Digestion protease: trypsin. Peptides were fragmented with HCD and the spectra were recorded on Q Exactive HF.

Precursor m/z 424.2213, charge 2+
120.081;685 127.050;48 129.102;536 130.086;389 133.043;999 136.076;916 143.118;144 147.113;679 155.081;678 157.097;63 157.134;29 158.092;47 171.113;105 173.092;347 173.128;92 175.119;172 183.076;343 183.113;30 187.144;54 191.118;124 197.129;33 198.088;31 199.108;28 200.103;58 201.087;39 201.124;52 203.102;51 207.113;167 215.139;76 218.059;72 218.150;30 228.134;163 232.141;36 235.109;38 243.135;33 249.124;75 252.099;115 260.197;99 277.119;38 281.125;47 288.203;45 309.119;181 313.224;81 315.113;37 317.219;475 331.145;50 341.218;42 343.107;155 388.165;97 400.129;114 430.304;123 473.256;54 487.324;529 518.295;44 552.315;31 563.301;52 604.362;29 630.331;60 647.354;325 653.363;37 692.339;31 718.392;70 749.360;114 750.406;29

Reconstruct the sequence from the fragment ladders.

The precursor's neutral mass is 846.428 Da, given m/z 424.2213 and charge 2+.

Reading from the C-terminal end, the y series starts at water plus a proton (19.018):
y1 147.113: +128.095 = K
y2 260.197: +113.084 = L/I
y3 317.219: +57.022 = G
y4 430.304: +113.085 = L/I
y5 487.324: +57.020 = G
y6 647.354: +160.030 = C(+57.02)
y7 718.392: +71.038 = A
What is left from the last y ion to MH+: 129.04 = E

The peptide in the match is EAC(+57.02)GLGLK, at 846.427 Da by calculation. The masses do not tell L from I, so that choice is not read from the ladders.

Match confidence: 99%
Assignments:
| m/z | ion |
|---|---|
| 133.043 | imm. C(cam) |
| 147.113 | y1 |
| 129.102 | y1-H2O |
| 487.324 | y5 |
| 317.219 | y3 |
| 130.086 | y1-NH3 |
| 173.092 | a2 |
| 183.076 | b2-H2O |
| 647.354 | y6 |
| 228.134 | GLG internal |
| 343.107 | b3-H2O |
| 430.304 | y4 |
| 400.129 | b4-H2O |
| 260.197 | y2 |
| 388.165 | C(+57.02)GLG internal |
| 718.392 | y7 |
| 630.331 | y6-NH3 |
| 331.145 | C(+57.02)GL internal |
| 341.218 | GLGL internal |
| 201.087 | b2 |